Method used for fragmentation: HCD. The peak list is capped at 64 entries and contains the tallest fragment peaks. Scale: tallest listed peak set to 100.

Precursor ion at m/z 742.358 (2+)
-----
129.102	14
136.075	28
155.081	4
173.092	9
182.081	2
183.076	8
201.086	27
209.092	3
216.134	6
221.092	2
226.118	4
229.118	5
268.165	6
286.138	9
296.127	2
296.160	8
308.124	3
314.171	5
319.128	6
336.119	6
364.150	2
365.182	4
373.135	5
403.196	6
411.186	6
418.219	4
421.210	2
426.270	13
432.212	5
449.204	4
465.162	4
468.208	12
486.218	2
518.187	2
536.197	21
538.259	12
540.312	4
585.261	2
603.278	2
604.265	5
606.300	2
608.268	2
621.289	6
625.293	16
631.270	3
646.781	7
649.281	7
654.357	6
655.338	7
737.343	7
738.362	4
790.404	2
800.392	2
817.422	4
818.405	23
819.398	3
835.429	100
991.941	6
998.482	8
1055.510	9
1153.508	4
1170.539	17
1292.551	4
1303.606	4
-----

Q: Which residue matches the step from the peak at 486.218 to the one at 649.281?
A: The difference is 163.063, which corresponds to tyrosine (Y), residue mass 163.063.

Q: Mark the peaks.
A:
182.081	y1 +Y
296.127	y2 +N
538.259	y4 +KN
625.293	y5 +S
835.429	y7 +PL
418.219	y7 2+
998.482	y8 +Y
1055.510	y9 +G
1170.539	y10 +D
201.086	b2 +EA
314.171	b3 +L
486.218	b5 +DG
649.281	b6 +Y
608.268	y5-NH3
817.422	y7-H2O
818.405	y7-NH3
1153.508	y10-NH3
183.076	b2-H2O
296.160	b3-H2O
411.186	b4-H2O
468.208	b5-H2O
631.270	b6-H2O
173.092	a2
621.289	a6
216.134	internal SK
221.092	internal GY
229.118	internal LD
286.138	internal LDG
336.119	internal DGY
426.270	internal PLSK
449.204	internal LDGY
540.312	internal PLSKN
654.357	internal PLSKNN
136.075	imm(Y)

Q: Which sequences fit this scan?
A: EALDGYPLSKNNY (very strong, 99%)

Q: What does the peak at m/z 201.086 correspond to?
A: The signal at m/z 201.086 is annotated b2: the first 2 residues (EA), charge 1+.

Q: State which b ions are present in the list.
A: b2, b3, b5 and b6.

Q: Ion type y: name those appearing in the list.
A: y1, y2, y4, y5, y7, y8, y9 and y10.

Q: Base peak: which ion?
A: Ion: y7. m/z: 835.429. Corresponds to the last 7 residues (PLSKNNY), charge 1+.